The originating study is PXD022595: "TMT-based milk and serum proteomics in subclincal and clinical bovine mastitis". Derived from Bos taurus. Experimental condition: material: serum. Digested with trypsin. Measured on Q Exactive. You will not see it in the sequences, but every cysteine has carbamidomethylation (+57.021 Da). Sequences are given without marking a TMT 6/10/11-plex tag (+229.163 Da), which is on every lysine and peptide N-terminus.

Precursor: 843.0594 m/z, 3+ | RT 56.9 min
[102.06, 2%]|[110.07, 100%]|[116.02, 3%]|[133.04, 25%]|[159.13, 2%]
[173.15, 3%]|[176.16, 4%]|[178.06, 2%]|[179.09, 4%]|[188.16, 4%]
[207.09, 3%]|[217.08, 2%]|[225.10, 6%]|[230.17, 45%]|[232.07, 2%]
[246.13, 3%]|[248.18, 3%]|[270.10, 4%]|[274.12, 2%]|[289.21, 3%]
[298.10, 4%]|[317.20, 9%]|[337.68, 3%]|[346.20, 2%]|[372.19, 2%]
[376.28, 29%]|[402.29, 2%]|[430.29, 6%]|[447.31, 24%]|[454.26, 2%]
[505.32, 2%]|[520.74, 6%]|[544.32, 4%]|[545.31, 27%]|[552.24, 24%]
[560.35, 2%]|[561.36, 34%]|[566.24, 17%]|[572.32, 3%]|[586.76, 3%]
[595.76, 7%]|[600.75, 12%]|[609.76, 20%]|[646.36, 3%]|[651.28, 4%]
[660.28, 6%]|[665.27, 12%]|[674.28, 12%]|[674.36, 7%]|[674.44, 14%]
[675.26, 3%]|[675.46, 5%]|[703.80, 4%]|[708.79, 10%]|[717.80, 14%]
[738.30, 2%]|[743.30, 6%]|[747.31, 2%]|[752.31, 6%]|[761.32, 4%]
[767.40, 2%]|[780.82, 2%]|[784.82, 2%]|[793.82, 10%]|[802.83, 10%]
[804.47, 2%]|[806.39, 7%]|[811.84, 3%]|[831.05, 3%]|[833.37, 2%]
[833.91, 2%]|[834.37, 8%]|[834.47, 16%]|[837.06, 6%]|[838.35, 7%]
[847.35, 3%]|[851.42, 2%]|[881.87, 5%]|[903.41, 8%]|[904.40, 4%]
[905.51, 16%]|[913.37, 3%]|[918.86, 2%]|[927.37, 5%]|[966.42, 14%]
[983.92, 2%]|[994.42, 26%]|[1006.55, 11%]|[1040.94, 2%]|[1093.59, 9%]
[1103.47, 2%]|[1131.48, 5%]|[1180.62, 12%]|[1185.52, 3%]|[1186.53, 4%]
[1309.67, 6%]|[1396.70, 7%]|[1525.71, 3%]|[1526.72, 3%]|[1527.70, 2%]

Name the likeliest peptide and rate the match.
SLDECCHSESSTACLNAK
Conf.: 0.99

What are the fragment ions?
E immonium (102.06), H immonium (110.07), C(cam) immonium (133.04), internal-HS-H2O (207.09), internal-SE (217.08), internal-HS (225.10), cleaved tag (230.17), internal-AC (232.07), internal-CL-CO (246.13), internal-CH-CO (270.10), internal-CL (274.12), a1+ (289.21), internal-CH (298.10), b1+ (317.20), y1+ (376.28), a2+ (402.29), b2+ (430.29), y2+ (447.31), y3-NH3+ (544.32), b3+ (545.31), y3+ (561.36), b7++ (566.24), b8-H2O++ (600.75), b8++ (609.76), a4+ (646.36), b9-H2O++ (665.27), b9++ (674.28), b4+ (674.36), y4+ (674.44), b10-H2O++ (708.79), b10++ (717.80), b11-H2O++ (752.31), b11++ (761.32), b12-H2O++ (802.83), b12++ (811.84), y5+ (834.47), parent-H2O+++ (837.06), b13-H2O++ (838.35), b13++ (847.35), y6+ (905.51), b14++ (927.37), a6+ (966.42), b15++ (983.92), b6+ (994.42), y7+ (1006.55), y8+ (1093.59), b7+ (1131.48), y9+ (1180.62), y10+ (1309.67), y11+ (1396.70)

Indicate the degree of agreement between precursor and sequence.
Against the calculated m/z of 843.0591, the error is +0.4 ppm.

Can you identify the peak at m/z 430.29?
m/z 430.29, ion b2+, the first 2 residues (SL), charge 1+.